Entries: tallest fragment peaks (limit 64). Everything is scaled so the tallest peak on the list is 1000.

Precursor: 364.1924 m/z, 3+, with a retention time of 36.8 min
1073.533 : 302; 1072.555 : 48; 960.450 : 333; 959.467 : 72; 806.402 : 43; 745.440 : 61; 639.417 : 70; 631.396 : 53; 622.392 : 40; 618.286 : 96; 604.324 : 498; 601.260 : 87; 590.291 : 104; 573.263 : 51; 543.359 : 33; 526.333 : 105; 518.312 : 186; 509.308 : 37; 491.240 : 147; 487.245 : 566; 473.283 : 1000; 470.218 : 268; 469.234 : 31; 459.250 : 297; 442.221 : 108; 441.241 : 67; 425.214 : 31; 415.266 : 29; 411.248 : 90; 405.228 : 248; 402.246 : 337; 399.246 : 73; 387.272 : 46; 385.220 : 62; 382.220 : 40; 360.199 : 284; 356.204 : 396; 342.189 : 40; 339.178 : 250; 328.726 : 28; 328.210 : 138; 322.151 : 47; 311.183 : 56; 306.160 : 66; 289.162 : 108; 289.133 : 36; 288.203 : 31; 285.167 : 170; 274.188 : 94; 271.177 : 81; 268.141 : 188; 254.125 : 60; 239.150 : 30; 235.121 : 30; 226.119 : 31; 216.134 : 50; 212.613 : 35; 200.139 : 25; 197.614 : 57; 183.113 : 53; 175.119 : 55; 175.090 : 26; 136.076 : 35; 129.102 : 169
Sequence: QRAMMANRL, probability 0.99
Modified residues: none
Chemical formula: C43H79N17O12S2
Error: +1.7 ppm
Backbone bonds with an ion: 7 of 8
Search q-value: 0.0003
Source protein: Fatty acid synthase (FASN, P49327)
Protein's organism: Homo sapiens
Measured neutral mass: 1089.555 Da
Peak annotations: 235.121 is b_4-H2O++, 268.141 is b_2-NH3, 271.177 is y_2-NH3, 285.167 is b_2, 288.203 is y_2, 328.210 is a_3, 339.178 is b_3-NH3, 342.189 is internal ANR, 356.204 is b_3, 385.220 is y_3-NH3, 402.246 is y_3, 459.250 is a_4, 469.234 is b_4-H2O, 470.218 is b_4-NH3, 473.283 is y_4, 487.245 is b_4, 590.291 is a_5, 601.260 is b_5-NH3, 604.324 is y_5, 618.286 is b_5, 806.402 is y_7, 959.467 is b_8
Apparently also in the isolation window: KSKNILVRM, 3+, precursor 363.56. Ions: 216.134 is b_2, 306.160 is y_2, 405.228 is y_3, 518.312 is y_4, 631.396 is y_5, 745.440 is y_6

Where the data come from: Derived from Homo sapiens. Conditions of this sample: material: primary tumor tissue (colon); clinical group: colorectal adenocarcinoma; extract: HLA class I peptides (W6/32 immunoprecipitation). Take into account that no protease digestion was applied to these peptides. Measured on Orbitrap Ascend.